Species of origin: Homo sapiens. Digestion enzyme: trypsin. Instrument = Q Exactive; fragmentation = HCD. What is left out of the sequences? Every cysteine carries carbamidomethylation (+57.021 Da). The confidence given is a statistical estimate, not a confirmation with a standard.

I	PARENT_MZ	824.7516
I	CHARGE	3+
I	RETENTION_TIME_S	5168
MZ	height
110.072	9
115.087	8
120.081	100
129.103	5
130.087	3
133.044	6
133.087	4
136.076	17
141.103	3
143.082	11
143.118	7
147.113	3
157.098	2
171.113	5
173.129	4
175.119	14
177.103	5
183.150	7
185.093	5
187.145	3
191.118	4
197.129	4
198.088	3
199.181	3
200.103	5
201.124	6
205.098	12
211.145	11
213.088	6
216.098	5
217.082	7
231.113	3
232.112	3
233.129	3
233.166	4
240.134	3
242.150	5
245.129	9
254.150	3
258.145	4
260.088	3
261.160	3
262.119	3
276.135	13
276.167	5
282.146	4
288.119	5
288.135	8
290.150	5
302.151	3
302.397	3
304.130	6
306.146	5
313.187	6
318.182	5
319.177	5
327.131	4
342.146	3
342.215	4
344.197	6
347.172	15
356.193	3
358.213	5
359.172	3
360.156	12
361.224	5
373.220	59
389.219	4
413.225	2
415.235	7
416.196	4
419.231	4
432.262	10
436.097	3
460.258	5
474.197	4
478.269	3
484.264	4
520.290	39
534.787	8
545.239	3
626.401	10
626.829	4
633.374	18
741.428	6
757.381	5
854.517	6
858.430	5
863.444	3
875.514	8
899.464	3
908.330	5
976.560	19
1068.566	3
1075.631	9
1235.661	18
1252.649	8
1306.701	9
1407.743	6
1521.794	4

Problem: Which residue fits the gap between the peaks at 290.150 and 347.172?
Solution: The residue mass of glycine (G) is 57.021, which matches the gap of 57.022.

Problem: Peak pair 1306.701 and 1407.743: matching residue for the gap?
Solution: Peak-to-peak difference 101.042; matches threonine (T), residue mass 101.048.

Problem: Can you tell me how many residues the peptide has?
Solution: Number of residues: 22.

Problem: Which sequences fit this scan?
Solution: AAFGLSEAGFNTACVTK[+114.0429]LFPTR (0.99)

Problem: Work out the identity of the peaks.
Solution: 175.119 y1+, 276.167 y2+, 373.220 y3+, 520.290 y4+, 633.374 y5+, 875.514 y6+, 976.560 y7+, 1075.631 y8+, 1235.661 y9+, 1306.701 y10+, 1407.743 y11+, 1521.794 y12+, 863.444 y14++, 143.082 b2+, 290.150 b3+, 347.172 b4+, 460.258 b5+, 356.193 y3-NH3+, 115.087 a2+, 319.177 a4+, 432.262 a5+, 143.118 internal GL-CO, 171.113 internal GL, 173.129 internal LS-CO, 177.103 internal FG-CO, 198.088 internal NT-H2O, 201.124 internal LS, 205.098 internal FG, 216.098 internal NT, 217.082 internal SE, 233.166 internal LF-CO, 240.134 internal GLS-H2O, 245.129 internal FP, 258.145 internal GLS, 261.160 internal LF, 262.119 internal FN, 276.135 internal AFG, 288.119 internal SEA, 318.182 internal FGL, 358.213 internal LFP, 389.219 internal AFGL, 120.081 immonium F, 133.044 immonium C(cam)